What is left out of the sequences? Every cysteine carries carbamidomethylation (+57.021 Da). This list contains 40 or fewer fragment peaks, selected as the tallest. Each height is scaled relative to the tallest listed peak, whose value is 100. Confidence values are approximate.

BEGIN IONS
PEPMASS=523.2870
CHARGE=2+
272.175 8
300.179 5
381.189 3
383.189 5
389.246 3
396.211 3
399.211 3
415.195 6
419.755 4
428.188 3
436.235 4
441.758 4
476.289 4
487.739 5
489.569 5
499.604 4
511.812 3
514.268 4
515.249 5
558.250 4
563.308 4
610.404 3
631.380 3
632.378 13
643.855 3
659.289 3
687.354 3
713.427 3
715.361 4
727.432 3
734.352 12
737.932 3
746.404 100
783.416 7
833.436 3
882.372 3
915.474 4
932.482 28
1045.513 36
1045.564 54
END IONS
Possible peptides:
* IWDLK[+86.0368]ER 0.90
Mass error: -0.9 ppm
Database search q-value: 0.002
Source protein: Pre-mRNA-processing factor 19 (Prpf19, Q99KP6)
Position in protein: 376-382
Species: Mus musculus
Observed mass: 1044.559 Da
Stretches of unproven order: L4-E6
Assigned peaks: 746.404 (y5), 1045.564 (p), 932.482 (y6), 272.175 (a2), 415.195 (b3), 436.235 (b6++), 915.474 (y6-NH3), 631.380 (y4)

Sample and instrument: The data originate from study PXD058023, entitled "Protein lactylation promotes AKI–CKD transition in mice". The sample material stems from Mus musculus. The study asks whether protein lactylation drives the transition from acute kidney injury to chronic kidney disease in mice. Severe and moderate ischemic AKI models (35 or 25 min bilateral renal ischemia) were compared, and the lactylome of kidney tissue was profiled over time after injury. Experimental condition: material: kidney. Digestion: trypsin. Instrument used: timsTOF Pro. Processing: isotope clusters collapsed and converted to charge 1; other peaks left as measured.